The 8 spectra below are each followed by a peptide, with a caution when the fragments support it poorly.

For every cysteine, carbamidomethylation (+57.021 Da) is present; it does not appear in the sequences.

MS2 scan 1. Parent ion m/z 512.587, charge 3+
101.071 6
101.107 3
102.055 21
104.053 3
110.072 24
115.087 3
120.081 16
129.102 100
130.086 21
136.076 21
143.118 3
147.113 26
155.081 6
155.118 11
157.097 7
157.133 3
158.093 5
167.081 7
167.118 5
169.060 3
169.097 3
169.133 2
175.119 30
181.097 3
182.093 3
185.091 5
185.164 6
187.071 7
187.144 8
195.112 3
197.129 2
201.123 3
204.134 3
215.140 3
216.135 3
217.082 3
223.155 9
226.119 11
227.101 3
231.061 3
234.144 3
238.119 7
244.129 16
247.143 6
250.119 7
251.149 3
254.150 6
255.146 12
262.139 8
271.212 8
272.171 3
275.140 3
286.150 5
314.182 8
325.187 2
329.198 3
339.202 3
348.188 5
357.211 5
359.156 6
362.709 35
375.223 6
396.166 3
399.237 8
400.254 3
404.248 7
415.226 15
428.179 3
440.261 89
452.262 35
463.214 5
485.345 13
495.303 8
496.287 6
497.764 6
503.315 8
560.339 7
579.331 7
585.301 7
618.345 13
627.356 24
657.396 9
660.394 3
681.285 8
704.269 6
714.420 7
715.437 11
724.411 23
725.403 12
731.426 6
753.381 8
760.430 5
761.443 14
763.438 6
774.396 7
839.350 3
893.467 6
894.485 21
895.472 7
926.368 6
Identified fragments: [(147.113, "y1+"), (262.139, "y2+"), (375.223, "y3+"), (503.315, "y4+"), (618.345, "y5+"), (731.426, "y6+"), (244.129, "b2+"), (359.156, "b3+"), (704.269, "b6+"), (129.102, "y1-H2O+"), (130.086, "y1-NH3+"), (357.211, "y3-H2O+"), (226.119, "b2-H2O+"), (227.101, "b2-NH3+"), (428.179, "b4-H2O+"), (101.107, "a1+"), (216.135, "a2+"), (102.055, "E immonium")]
Hits:
  KDDSEETLDKIDK (prob. 0.90)

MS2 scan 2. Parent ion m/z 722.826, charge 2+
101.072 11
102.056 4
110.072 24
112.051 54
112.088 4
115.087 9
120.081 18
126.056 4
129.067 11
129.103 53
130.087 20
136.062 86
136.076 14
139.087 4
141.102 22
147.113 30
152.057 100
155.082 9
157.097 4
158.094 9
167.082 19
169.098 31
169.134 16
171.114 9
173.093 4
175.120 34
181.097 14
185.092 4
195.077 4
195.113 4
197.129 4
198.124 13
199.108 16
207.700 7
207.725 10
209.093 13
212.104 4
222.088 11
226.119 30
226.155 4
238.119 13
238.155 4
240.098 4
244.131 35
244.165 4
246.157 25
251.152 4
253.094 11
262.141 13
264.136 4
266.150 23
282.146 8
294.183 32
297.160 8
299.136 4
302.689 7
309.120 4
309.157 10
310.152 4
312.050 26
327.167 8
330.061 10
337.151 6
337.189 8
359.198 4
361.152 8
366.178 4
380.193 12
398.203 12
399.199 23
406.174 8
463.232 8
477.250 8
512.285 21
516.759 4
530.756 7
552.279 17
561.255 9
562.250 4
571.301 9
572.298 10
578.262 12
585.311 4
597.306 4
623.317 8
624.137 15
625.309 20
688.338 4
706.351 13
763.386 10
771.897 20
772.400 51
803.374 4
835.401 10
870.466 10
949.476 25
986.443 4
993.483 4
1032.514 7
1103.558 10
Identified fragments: [(147.113, "y1+"), (262.141, "y2+"), (399.199, "y3+"), (512.285, "y4+"), (949.476, "y8+"), (244.131, "b3+"), (129.103, "y1-H2O+"), (130.087, "y1-NH3+"), (706.351, "y6-H2O+"), (1032.514, "y9-H3PO4+"), (516.759, "y9-H3PO4++"), (1103.558, "y10-H3PO4+"), (552.279, "y10-H3PO4++"), (226.119, "b3-H2O+"), (297.160, "b4-H2O+"), (398.203, "b5-H3PO4+"), (623.317, "b7-H3PO4+"), (835.401, "b9-H3PO4+"), (366.178, "internal-DLH"), (463.232, "internal-PDLH"), (578.262, "internal-PDLHD"), (101.072, "Q immonium"), (110.072, "H immonium")]
Hits:
  SGVAT[Phospho]PQPDLHDK (prob. 0.99)

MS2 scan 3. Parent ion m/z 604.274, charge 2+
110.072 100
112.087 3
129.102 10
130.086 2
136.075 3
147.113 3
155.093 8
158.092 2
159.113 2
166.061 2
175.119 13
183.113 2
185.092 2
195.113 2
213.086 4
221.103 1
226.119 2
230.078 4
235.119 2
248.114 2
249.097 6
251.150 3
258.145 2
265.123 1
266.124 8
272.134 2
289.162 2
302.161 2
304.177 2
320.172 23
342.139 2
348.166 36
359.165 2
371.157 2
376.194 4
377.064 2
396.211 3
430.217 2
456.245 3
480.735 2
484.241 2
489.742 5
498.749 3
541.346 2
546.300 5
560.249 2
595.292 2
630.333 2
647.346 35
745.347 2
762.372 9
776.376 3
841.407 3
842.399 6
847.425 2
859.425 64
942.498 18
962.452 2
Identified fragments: [(147.113, "y1+"), (776.376, "y7+"), (489.742, "y9++"), (230.078, "b2+"), (129.102, "y1-H2O+"), (130.086, "y1-NH3+"), (258.145, "y2-NH3+"), (859.425, "y8-H2O+"), (430.217, "y8-H2O++"), (480.735, "y9-H2O++")]
Hits:
  DNTTGSDELQK (prob. 0.90)

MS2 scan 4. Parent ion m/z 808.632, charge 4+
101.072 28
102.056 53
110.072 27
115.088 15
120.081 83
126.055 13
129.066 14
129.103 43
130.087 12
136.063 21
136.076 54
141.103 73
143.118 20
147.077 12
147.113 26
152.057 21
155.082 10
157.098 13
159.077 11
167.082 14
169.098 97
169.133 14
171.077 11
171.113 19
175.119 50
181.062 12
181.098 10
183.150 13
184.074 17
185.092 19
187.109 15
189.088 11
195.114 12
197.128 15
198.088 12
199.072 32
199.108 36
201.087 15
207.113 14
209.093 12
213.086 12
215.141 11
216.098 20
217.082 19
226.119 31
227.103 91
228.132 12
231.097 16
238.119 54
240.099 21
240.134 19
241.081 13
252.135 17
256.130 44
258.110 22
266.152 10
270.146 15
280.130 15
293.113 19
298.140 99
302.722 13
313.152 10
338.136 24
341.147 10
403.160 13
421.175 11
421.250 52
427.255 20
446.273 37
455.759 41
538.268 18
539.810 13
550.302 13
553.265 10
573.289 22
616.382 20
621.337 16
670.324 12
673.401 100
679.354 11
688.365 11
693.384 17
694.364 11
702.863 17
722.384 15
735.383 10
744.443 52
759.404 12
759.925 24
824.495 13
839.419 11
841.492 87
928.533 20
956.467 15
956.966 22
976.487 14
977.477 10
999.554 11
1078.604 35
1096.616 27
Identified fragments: [(175.119, "y1+"), (446.273, "y4+"), (616.382, "y6+"), (673.401, "y7+"), (744.443, "y8+"), (841.492, "y9+"), (421.250, "y9++"), (171.113, "b2+"), (550.302, "b5+"), (621.337, "b6+"), (722.384, "b7+"), (455.759, "y10-H3PO4++"), (1078.604, "y12-H3PO4+"), (539.810, "y12-H3PO4++"), (688.365, "y15-H3PO4++"), (976.487, "b11-H2O+"), (143.118, "a2+"), (198.088, "internal-TGG-H2O"), (216.098, "internal-TGG"), (226.119, "internal-PAG"), (240.134, "internal-APA"), (280.130, "internal-PEA-H2O"), (298.140, "internal-PEA"), (403.160, "internal-EQY-H2O"), (421.175, "internal-EQY"), (101.072, "Q immonium"), (102.056, "E immonium"), (110.072, "H immonium"), (136.076, "Y immonium")]
Hits:
  GLELHATGGSASQEQYEPEAPAS[Phospho]PAGGISALR (prob. 0.40)
  GLELHATGGSAS[Phospho]QEQYEPEAPASPAGGISALR (prob. 0.25)
  GLELHATGGS[Phospho]ASQEQYEPEAPASPAGGISALR (prob. 0.15)
  GLELHATGGSASQEQY[Phospho]EPEAPASPAGGISALR (prob. 0.05)

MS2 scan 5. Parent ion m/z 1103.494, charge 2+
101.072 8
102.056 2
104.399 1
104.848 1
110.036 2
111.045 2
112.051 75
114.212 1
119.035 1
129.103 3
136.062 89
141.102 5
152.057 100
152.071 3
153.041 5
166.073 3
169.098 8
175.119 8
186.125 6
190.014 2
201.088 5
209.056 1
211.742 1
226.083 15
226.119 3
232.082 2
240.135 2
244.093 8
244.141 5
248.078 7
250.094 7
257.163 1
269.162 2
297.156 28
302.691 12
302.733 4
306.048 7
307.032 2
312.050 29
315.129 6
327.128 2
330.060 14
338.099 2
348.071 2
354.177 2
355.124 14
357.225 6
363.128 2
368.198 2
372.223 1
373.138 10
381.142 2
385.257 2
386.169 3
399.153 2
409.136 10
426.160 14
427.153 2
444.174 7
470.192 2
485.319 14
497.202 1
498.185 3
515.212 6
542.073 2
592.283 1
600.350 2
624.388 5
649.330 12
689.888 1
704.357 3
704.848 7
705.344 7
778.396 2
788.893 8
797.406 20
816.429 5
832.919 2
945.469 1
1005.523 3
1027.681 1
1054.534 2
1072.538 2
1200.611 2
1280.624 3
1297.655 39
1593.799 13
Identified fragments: [(175.119, "y1+"), (244.093, "b2+"), (373.138, "b3+"), (444.174, "b4+"), (515.212, "b5+"), (244.141, "y2-H3PO4+"), (357.225, "y3-H3PO4+"), (485.319, "y4-H3PO4+"), (600.350, "y5-H3PO4+"), (816.429, "y7-H3PO4+"), (1072.538, "y9-H3PO4+"), (1200.611, "y10-H3PO4+"), (1297.655, "y11-H3PO4+"), (649.330, "y11-H3PO4++"), (1593.799, "y14-H3PO4+"), (797.406, "y14-H3PO4++"), (832.919, "y15-H3PO4++"), (226.083, "b2-H2O+"), (355.124, "b3-H2O+"), (426.160, "b4-H2O+"), (427.153, "b4-NH3+"), (497.202, "b5-H2O+"), (498.185, "b5-NH3+"), (102.056, "a1+"), (240.135, "internal-AAP"), (297.156, "internal-PAQ"), (315.129, "internal-NEA"), (354.177, "internal-QPQ"), (386.169, "internal-NEAA"), (101.072, "Q immonium")]
Hits:
  ENEAAPAQPQQQSEDKIS[Phospho]R (prob. 0.99)

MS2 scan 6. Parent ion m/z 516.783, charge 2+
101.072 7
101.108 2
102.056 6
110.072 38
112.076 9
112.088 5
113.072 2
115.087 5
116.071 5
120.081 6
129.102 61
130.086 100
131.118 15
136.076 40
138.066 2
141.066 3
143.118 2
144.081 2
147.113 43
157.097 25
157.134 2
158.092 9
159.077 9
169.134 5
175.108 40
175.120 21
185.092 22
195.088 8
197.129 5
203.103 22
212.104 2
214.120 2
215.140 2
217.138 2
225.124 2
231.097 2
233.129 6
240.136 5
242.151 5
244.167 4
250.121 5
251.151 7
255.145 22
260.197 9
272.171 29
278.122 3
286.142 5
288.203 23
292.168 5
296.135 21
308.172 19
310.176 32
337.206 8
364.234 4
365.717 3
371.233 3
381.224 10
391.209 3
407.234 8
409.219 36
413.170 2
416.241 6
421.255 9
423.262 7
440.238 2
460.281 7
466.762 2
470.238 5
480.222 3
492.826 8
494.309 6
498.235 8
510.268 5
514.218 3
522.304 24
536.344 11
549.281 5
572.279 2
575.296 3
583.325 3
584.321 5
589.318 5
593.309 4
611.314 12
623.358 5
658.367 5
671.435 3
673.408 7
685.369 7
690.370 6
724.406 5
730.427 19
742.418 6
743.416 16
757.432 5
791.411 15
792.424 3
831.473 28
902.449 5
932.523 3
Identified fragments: [(147.113, "y1+"), (260.197, "y2+"), (460.281, "y4+"), (589.318, "y5+"), (690.370, "y6+"), (791.411, "y7+"), (242.151, "b2+"), (129.102, "y1-H2O+"), (130.086, "y1-NH3+"), (371.233, "y3-H2O+"), (902.449, "y8-NH3+"), (225.124, "b2-NH3+"), (101.072, "Q immonium"), (101.108, "K immonium"), (102.056, "E immonium")]
Hits:
  IQTTEAELK (prob. 0.99)

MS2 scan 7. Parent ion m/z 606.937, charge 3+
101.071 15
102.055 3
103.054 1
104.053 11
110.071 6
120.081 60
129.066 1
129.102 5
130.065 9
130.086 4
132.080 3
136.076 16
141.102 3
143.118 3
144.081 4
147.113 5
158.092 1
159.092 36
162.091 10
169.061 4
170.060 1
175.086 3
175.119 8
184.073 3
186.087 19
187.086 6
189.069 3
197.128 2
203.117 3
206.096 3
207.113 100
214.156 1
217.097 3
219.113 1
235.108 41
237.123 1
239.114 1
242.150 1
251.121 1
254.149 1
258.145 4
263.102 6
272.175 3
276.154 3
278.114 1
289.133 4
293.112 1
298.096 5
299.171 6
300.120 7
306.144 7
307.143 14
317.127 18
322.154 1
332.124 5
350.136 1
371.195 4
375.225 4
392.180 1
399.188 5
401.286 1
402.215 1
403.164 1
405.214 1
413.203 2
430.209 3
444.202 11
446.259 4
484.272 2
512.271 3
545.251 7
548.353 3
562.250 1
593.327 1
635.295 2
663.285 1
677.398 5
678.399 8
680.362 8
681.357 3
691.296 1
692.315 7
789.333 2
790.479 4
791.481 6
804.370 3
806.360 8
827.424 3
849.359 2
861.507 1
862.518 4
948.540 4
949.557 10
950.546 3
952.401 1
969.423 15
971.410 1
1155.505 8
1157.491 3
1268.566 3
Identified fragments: [(147.113, "y1+"), (307.143, "y2+"), (444.202, "y3+"), (545.251, "y4+"), (692.315, "y5+"), (806.360, "y6+"), (969.423, "y7+"), (1155.505, "y8+"), (235.108, "b2+"), (129.102, "y1-H2O+"), (130.086, "y1-NH3+"), (289.133, "y2-H2O+"), (789.333, "y6-NH3+"), (952.401, "y7-NH3+"), (217.097, "b2-H2O+"), (207.113, "a2+"), (158.092, "internal-GQ-CO"), (186.087, "internal-GQ"), (189.069, "internal-MG"), (214.156, "internal-QL-CO"), (239.114, "internal-TH"), (242.150, "internal-QL"), (278.114, "internal-YN"), (298.096, "internal-HC"), (299.171, "internal-GQL"), (317.127, "internal-MGQ"), (430.209, "internal-MGQL"), (101.071, "Q immonium"), (104.053, "M immonium"), (110.071, "H immonium"), (120.081, "F immonium"), (136.076, "Y immonium"), (159.092, "W immonium")]
Hits:
  SFMGQLWYNFTHCK (prob. 0.90)

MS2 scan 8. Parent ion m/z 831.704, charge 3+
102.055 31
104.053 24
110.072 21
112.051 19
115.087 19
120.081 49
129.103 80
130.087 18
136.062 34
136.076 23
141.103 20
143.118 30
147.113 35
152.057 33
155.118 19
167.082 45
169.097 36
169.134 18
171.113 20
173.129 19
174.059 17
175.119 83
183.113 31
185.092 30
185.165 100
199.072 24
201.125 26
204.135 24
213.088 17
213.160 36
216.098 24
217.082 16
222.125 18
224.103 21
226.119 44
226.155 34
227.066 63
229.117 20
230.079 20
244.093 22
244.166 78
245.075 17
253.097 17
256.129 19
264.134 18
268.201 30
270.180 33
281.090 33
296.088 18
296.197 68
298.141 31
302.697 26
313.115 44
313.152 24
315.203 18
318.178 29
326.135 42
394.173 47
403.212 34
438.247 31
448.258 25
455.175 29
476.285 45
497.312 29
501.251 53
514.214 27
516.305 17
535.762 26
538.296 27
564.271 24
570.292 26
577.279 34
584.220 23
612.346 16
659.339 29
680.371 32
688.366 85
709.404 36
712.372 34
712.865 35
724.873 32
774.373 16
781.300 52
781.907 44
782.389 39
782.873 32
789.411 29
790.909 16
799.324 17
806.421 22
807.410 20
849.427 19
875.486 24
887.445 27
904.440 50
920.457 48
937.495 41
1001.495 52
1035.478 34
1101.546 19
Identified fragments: [(175.119, "y1+"), (476.285, "y4+"), (688.366, "y6+"), (789.411, "y7+"), (920.457, "y8+"), (1035.478, "y9+"), (226.155, "b2+"), (497.312, "b5+"), (104.053, "M immonium")]
Hits:
  KPSIAPS[Phospho]TTS[Phospho]TNLDMTPDSLTR (prob. 0.15)
  KPSIAPS[Phospho]TTST[Phospho]NLDMTPDSLTR (prob. 0.10)
  KPS[Phospho]IAPS[Phospho]TTSTNLDMTPDSLTR (prob. 0.10)
  KPSIAPS[Phospho]T[Phospho]TSTNLDMTPDSLTR (prob. 0.05)
  something else (prob. 0.60)

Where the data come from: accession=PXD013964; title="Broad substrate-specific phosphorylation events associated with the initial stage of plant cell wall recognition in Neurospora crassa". This sample is of Neurospora crassa origin. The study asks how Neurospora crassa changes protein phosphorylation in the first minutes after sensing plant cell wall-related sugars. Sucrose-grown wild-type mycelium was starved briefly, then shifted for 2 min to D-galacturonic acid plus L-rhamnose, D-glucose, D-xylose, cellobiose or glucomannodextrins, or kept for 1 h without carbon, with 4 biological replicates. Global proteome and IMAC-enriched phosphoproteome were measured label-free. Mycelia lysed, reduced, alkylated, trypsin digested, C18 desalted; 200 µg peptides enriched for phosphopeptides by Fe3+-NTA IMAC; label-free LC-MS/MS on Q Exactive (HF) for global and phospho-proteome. Digested with trypsin.